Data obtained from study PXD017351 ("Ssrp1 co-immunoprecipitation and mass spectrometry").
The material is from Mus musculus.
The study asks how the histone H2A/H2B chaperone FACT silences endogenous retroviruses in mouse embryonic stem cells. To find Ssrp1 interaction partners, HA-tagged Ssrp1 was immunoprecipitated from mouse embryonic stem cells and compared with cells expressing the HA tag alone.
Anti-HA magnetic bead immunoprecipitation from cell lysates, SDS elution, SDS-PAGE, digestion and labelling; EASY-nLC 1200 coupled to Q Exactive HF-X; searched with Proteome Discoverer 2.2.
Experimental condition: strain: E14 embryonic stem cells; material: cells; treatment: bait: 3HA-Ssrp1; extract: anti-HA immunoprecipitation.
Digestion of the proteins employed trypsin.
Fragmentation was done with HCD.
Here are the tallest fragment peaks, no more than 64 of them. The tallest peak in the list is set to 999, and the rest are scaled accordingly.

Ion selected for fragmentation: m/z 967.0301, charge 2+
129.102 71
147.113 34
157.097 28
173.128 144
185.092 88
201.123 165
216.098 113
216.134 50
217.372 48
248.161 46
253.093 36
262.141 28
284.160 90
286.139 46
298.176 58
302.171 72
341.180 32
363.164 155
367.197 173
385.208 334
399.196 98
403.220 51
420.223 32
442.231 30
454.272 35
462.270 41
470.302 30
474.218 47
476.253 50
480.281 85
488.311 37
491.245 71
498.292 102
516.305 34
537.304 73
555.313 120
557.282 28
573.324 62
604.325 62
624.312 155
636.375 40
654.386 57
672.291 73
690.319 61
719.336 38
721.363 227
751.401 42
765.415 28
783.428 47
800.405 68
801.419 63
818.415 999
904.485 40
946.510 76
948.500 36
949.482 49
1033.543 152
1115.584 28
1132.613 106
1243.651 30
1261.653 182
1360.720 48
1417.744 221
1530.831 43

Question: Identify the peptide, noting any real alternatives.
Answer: SLTTLGVEVSKPPPQHDK
Match confidence: secure
Other possibilities: none

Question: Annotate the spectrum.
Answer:
129.102,y1-H2O
147.113,y1
157.097,int. GV
173.128,a2
201.123,b2
216.134,int. SK
253.093,int. HD
262.141,y2
284.160,b3-H2O
286.139,int. GVE
302.171,b3
385.208,b4-H2O
399.196,y3
403.220,b4
420.223,int. PPPQ
488.311,a5
498.292,b5-H2O
516.305,b5
555.313,b6-H2O
557.282,int. PPPQH
573.324,b6
624.312,y5
654.386,b7-H2O
721.363,y6
783.428,b8-H2O
800.405,y7-H2O
818.415,y7
946.510,y8
1033.543,y9
1115.584,y10-NH3
1132.613,y10
1243.651,y11-H2O
1261.653,y11
1360.720,y12
1417.744,y13
1530.831,y14

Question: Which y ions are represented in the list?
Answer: y1, y2, y3, y5, y6, y7, y8, y9, y10, y11, y12, y13 and y14.

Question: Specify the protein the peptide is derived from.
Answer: Lamina-associated polypeptide 2, isoforms alpha/zeta (Tmpo, Q61033), residues 466 to 483.

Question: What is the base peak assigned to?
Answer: The peak at m/z 818.415 is assigned to y7, which represents the last 7 residues (PPPQHDK), charge 1+.